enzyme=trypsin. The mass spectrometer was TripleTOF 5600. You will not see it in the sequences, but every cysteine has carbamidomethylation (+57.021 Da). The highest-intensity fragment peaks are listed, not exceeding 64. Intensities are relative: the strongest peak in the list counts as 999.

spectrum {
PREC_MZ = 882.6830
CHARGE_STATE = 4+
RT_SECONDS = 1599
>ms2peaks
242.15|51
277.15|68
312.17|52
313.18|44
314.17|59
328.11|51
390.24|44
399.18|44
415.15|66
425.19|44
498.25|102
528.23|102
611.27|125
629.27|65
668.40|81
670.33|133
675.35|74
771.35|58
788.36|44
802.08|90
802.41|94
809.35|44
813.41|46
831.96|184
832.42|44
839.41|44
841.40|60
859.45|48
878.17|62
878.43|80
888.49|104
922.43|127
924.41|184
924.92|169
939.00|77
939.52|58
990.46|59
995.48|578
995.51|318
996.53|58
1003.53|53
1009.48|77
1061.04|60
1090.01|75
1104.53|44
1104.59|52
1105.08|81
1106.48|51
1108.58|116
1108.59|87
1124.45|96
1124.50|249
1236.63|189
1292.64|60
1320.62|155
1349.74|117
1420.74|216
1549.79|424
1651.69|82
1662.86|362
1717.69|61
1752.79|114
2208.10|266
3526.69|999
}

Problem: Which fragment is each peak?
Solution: 312.17 y2 +HR, 670.33 y6, 995.48 y9 +PEV, 498.25 y9++, 1108.58 y10 +I, 1236.63 y11 +Q, 1349.74 y12 +L, 675.35 y12++, 1420.74 y13 +A, 1549.79 y14 +E, 1662.86 y15 +L, 831.96 y15++, 888.49 y16++ +I, 939.00 y17++ +T, 1003.53 y18++ +E, 1061.04 y19++ +D, 2208.10 y20 +S, 1104.59 y20++, 802.08 y22+++ +PV, 277.15 b2 +YL, 390.24 b3 +L, 809.35 b7, 922.43 b8 +L, 1009.48 b9 +S, 1124.50 b10 +D, 1320.62 b12 +PV, 1651.69 b15 +SDE, 1752.79 b16 +T, 1106.48 b10-H2O, 878.17 precursor-H2O++++, 878.43 precursor-NH3++++, 242.15 LQ internal, 313.18 ALQ internal, 314.17 LEA internal, 399.18 SDPV internal, 528.23 PVSDE internal, 629.27 PVSDET internal, 802.41 y22+++ isotope, 939.52 y17++ isotope, 1105.08 y20++ isotope

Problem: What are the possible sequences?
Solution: {"YLLCSDGLSDPVSDETILEALQIPEVAESAHR": "very strong"}